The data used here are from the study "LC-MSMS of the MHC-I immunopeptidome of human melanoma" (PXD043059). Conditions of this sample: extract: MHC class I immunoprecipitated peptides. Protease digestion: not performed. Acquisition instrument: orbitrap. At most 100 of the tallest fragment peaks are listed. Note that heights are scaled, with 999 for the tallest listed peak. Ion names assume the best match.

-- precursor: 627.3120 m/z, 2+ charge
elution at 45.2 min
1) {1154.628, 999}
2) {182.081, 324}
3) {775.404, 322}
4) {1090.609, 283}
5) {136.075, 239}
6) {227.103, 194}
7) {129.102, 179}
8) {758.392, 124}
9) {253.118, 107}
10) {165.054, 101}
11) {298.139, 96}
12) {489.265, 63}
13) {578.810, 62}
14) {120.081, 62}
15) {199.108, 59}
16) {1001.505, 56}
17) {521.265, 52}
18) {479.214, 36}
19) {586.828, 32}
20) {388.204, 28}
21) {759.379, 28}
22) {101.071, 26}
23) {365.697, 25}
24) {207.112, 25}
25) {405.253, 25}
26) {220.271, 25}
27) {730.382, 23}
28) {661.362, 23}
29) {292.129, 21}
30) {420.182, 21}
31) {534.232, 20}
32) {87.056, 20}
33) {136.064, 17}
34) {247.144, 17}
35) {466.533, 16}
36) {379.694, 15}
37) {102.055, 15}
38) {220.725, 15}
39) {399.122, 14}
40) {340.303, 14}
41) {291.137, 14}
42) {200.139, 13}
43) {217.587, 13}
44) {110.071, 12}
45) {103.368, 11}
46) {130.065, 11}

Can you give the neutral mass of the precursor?
(m/z − 1.00728) × 2 = 1252.609 Da.

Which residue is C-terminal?
Tyrosine, i.e. Y.

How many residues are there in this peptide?
The peptide has 10 residues.

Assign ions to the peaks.
87.056 Imm-N, 101.071 Imm-Q, 102.055 Imm-E, 136.075 Imm-Y, 182.081 y1, 253.118 y2, 298.139 PEA internal, 379.694 b6-NH3++, 388.204 b6++, 405.253 b3, 479.214 y4, 534.232 YQQN internal, 661.362 b5, 758.392 b6-NH3, 775.404 b6, 1001.505 b8

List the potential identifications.
KIYQQNPEAY
Estimated probability: 99%

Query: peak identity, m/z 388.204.
The signal at m/z 388.204 is annotated b6++: the first 6 residues (KIYQQN), charge 2+.

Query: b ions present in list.
b3, b5, b6 and b8.

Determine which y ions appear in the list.
y1, y2 and y4.

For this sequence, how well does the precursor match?
theoretical_mz=627.3117; error=+0.5 ppm.